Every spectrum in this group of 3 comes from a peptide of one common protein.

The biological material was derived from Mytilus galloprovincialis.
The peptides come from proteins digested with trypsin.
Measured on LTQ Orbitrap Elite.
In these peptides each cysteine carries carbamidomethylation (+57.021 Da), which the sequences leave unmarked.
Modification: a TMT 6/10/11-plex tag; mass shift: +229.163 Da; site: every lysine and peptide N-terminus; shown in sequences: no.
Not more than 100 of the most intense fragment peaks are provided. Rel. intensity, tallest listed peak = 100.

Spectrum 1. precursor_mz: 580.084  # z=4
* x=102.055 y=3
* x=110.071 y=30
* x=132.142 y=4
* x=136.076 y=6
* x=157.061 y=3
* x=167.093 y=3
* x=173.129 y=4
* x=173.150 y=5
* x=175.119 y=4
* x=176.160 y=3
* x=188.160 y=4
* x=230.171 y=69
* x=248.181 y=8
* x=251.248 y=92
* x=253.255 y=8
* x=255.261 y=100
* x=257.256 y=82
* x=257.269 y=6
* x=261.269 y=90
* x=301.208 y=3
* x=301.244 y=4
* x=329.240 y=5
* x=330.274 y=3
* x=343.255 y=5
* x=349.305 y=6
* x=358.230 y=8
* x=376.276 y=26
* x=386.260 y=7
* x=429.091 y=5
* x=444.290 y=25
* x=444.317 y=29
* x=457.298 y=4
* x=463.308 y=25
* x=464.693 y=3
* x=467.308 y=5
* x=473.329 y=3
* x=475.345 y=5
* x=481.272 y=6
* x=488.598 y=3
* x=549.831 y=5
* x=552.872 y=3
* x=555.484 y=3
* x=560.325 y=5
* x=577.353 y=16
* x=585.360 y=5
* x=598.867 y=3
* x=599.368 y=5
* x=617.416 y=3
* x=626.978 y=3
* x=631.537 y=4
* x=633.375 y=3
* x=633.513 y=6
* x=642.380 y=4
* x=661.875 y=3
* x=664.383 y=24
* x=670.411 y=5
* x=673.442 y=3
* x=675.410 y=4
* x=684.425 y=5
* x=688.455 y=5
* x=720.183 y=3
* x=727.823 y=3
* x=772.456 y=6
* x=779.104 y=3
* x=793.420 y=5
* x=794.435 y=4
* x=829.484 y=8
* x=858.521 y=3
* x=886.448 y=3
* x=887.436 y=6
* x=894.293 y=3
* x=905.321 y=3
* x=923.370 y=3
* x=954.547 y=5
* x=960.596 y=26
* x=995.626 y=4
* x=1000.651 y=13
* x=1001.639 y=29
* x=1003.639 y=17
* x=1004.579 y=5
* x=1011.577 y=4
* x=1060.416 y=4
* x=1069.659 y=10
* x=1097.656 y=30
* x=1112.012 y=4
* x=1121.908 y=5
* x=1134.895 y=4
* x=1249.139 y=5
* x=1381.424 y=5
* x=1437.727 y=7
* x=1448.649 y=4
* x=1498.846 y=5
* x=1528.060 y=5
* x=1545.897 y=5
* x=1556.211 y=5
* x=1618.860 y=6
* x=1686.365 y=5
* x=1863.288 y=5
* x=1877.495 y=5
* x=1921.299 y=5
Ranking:
1. LKMEHVSLQESNSK	99%
Peak identities: {"y1+": 376.276, "y2+": 463.308, "y3+": 577.353, "y4+": 664.383, "y5+": 793.420, "b1+": 343.255, "b4+": 960.596, "b5+": 1097.656, "b6++": 598.867, "b7++": 642.380, "y3-NH3+": 560.325, "b7-H2O++": 633.375, "a5+": 1069.659, "immonium E": 102.055, "immonium H": 110.071, "tag ion": 230.171}

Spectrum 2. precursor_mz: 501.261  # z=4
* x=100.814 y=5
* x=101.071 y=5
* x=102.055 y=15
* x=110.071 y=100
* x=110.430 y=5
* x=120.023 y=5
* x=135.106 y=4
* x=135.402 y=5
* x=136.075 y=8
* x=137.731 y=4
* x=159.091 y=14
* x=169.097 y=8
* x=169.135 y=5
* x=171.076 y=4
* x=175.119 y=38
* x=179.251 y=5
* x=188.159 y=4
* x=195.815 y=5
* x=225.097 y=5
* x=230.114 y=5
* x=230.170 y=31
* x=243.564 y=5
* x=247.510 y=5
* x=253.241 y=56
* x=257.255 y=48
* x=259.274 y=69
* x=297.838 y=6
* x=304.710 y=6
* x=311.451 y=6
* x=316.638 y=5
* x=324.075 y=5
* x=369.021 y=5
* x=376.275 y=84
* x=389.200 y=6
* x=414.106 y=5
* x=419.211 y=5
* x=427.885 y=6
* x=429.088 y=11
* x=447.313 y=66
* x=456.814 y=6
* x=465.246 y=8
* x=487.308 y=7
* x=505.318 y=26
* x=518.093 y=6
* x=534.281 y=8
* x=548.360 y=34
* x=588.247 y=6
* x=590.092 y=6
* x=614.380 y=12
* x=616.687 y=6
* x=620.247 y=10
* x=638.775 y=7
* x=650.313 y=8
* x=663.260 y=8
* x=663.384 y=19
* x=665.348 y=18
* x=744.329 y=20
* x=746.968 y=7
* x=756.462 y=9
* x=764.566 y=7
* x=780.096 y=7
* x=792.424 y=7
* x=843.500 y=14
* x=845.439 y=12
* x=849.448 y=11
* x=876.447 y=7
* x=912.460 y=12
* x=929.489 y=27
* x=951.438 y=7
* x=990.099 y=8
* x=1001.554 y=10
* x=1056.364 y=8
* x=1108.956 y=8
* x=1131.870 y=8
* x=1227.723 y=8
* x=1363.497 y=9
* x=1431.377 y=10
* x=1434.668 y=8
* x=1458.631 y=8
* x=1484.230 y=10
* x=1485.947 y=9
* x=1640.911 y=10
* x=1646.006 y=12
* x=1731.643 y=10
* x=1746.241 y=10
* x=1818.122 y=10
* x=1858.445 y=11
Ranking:
1. RLDEADHSGEDTAK	99%
Peak identities: {"y1+": 376.275, "y2+": 447.313, "y3+": 548.360, "y4+": 663.384, "y5+": 792.424, "y6+": 849.448, "b3+": 614.380, "b6+": 929.489, "b6++": 465.246, "b6-NH3+": 912.460, "immonium E": 102.055, "immonium H": 110.071, "tag ion": 230.170}

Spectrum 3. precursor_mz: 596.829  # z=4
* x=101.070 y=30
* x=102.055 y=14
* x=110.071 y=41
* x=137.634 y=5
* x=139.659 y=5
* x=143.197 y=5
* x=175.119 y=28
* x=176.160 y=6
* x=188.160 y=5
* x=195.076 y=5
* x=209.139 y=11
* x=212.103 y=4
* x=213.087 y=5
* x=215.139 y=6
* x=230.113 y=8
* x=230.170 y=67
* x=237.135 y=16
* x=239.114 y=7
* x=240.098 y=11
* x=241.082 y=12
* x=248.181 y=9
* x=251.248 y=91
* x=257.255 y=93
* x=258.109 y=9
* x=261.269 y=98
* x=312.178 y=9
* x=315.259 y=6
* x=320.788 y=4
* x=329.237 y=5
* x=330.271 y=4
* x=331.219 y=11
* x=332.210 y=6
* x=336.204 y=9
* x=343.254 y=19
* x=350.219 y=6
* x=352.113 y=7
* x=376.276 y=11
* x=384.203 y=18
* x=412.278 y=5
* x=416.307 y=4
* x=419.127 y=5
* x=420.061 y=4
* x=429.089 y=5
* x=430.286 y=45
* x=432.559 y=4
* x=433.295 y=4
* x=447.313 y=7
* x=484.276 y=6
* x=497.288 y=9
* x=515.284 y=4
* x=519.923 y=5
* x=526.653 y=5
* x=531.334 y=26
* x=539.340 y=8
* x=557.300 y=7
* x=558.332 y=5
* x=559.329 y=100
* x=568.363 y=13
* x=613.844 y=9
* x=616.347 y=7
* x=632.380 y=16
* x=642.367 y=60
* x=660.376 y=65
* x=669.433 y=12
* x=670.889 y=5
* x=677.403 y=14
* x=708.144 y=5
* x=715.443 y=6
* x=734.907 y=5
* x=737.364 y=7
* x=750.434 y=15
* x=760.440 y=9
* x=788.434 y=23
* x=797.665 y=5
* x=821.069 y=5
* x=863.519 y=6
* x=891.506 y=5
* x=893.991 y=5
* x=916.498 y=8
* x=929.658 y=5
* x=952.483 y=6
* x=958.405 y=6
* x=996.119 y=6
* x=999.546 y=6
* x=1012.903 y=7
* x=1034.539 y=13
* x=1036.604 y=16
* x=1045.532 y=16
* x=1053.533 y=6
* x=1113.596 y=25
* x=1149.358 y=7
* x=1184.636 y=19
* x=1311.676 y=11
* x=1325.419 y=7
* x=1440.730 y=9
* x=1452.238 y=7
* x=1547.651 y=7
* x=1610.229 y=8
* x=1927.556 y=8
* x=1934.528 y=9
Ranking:
1. LSETQQELLNSQDKHR	99%
Peak identities: {"y1+": 175.119, "y2+": 312.178, "y3+": 669.433, "y6+": 999.546, "y7+": 1113.596, "y7++": 557.300, "y8++": 613.844, "y10++": 734.907, "b1+": 343.254, "b2+": 430.286, "b3+": 559.329, "b4+": 660.376, "b5+": 788.434, "b6+": 916.498, "b7+": 1045.532, "b2-H2O+": 412.278, "b4-H2O+": 642.367, "a1+": 315.259, "a3+": 531.334, "a4+": 632.380, "a5+": 760.440, "internal QELL": 484.276, "immonium Q": 101.070, "immonium E": 102.055, "immonium H": 110.071, "tag ion": 230.170}

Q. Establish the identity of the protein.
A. Golgin subfamily B member 1 (MGAL_10B045670, A0A8B6HSS0).